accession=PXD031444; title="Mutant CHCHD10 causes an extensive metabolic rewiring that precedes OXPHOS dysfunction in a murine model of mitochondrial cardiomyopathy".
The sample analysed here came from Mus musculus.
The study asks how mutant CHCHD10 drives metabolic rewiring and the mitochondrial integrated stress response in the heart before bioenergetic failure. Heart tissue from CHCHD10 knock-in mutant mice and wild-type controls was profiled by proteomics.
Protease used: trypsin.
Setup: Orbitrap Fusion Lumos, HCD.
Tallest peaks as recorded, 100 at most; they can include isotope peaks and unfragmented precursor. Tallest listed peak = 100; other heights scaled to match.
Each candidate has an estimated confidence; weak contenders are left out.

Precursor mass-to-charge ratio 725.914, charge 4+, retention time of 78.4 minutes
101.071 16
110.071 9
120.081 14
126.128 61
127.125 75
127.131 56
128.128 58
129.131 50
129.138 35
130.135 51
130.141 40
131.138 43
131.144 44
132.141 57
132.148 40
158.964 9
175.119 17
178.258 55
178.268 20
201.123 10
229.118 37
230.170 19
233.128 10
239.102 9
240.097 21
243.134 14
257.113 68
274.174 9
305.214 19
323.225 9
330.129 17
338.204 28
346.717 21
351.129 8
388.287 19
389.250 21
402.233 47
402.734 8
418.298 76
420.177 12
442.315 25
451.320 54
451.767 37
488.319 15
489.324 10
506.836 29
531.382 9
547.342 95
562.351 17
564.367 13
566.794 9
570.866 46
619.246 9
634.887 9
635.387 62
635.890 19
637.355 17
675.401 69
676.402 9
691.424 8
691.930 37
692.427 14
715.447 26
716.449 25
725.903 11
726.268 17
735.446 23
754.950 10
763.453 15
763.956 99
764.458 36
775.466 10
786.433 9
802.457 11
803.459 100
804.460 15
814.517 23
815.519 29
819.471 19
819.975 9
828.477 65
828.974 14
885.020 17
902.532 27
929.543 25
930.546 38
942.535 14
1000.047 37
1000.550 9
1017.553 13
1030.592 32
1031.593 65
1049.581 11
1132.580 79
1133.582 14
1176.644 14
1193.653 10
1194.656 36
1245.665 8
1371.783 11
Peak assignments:
451.320,y1 +K[TMTpro]
442.315,y2(2+) +K[TMTpro]
506.836,y3(2+) +E
570.866,y4(2+) +Q
635.387,y5(2+) +E
691.930,y6(2+) +L
735.446,y7(2+) +S
763.956,y8(2+) +G
828.477,y9(2+) +E
885.020,y10(2+) +L
942.535,y11(2+) +D
1000.047,y12(2+) +D
1049.581,y13(2+) +V
418.298,b1 +[TMTpro]-L
547.342,b2 +E
675.401,b3 +Q
803.459,b4 +Q
902.532,b5 +V
1017.553,b6 +D
1132.580,b7 +D
1245.665,b8 +L
562.351,y4-NH3(2+)
754.950,y8-H2O(2+)
819.471,y9-H2O(2+)
786.433,b4-NH3
775.466,a4
725.903,parent(4+)
201.123,internal-SL
229.118,internal-DL
243.134,internal-LE
330.129,internal-VDD
101.071,Q immonium
305.214,tag ion
126.128,tag reporter
127.125,tag reporter
127.131,tag reporter
128.128,tag reporter
129.131,tag reporter
129.138,tag reporter
130.135,tag reporter
130.141,tag reporter
131.138,tag reporter
131.144,tag reporter
132.141,tag reporter
132.148,tag reporter
635.890,y5(2+) iso1
676.402,b3 iso1
692.427,y6(2+) iso1
764.458,y8(2+) iso1
804.460,b4 iso1
819.975,y9-H2O(2+) iso1
828.974,y9(2+) iso1
1000.550,y12(2+) iso1
1133.582,b7 iso1
Suggested sequence: [TMTpro]-LEQQVDDLEGSLEQEK[TMTpro]K[TMTpro] [very likely, 90%]
Modifications: a TMTpro tag on the N-terminus, a TMTpro tag on K16 and a TMTpro tag on K17 | Elemental formula: C107[13C]21H213N25[15N]6O43 | Bonds covered: 16 of 16 | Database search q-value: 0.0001 | Residues the ladder does not order: none